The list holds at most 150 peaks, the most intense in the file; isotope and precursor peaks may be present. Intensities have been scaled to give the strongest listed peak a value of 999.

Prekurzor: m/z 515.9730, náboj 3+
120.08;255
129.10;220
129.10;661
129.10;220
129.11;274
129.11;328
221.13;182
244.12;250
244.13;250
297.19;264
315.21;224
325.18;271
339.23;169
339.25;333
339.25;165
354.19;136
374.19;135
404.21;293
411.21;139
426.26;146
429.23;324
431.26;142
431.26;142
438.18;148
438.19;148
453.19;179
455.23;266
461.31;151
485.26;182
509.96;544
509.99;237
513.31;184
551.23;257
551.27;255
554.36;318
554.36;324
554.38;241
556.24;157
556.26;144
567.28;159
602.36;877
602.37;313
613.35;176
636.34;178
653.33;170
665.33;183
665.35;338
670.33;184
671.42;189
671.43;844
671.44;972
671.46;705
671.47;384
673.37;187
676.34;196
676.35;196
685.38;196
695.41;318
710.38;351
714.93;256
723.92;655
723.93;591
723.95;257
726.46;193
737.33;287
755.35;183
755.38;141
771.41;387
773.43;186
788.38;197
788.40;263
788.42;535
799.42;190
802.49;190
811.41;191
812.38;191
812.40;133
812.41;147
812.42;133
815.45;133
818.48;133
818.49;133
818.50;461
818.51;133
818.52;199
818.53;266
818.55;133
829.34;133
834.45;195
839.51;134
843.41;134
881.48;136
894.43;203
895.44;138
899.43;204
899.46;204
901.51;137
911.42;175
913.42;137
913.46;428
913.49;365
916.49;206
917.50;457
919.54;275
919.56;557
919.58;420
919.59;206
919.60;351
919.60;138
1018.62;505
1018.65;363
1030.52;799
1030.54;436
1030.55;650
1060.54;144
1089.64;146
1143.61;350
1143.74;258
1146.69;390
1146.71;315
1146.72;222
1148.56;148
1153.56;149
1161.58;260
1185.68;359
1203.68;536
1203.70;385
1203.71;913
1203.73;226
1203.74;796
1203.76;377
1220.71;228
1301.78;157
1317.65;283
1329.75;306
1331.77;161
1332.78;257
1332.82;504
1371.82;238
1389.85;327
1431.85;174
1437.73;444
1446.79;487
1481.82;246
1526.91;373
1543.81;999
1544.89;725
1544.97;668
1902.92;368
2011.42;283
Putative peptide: VGSVGGAVTFPLKSKV - confident
PTMs: none; Mass error: +2.9 ppm; Intensity explained: 20%; Backbone bonds with an ion: 10 of 15; Protein match: SLAM family member 7 (SLAMF7, Q9NQ25); Protein positions: 30-45; Measured neutral mass: 1544.897 Da; Order not shown by the fragments: G6-A7, P11-L12, K13-V16
Assigned peaks: y4 (461.31); y6 (671.44); y7 (818.52); y8 (919.56); y9 (1018.62); y11 (1146.69); y12 (1203.71); y12++ (602.36); y14++ (695.41); y15++ (723.92); b3 (244.13); y12-H2O (1185.68); y14-H2O (1371.82); b4-H2O (325.18); b9-H2O (710.38); a2 (129.10); precursor-H2O+++ (509.96); int. PLKSK (554.36); immonium F (120.08)

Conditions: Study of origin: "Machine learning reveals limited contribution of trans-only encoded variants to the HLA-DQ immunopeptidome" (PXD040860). The specimen is from Homo sapiens. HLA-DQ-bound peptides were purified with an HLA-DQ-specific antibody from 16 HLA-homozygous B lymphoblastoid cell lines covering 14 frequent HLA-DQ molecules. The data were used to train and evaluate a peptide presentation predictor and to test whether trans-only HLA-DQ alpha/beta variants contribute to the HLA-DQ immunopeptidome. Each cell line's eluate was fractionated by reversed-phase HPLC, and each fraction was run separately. Recorded for this sample: run type: fraction series; strain: IHW09043; material: HLA-homozygous B lymphoblastoid cells; medium: RPMI with 15% fetal bovine serum and sodium pyruvate; extract: HLA-DQ-bound peptides (SPVL3 antibody affinity eluate); fraction: RP-HPLC fraction 21. These are peptides measured without any protease digest. The experiment used TripleTOF 5600 as its mass spectrometer.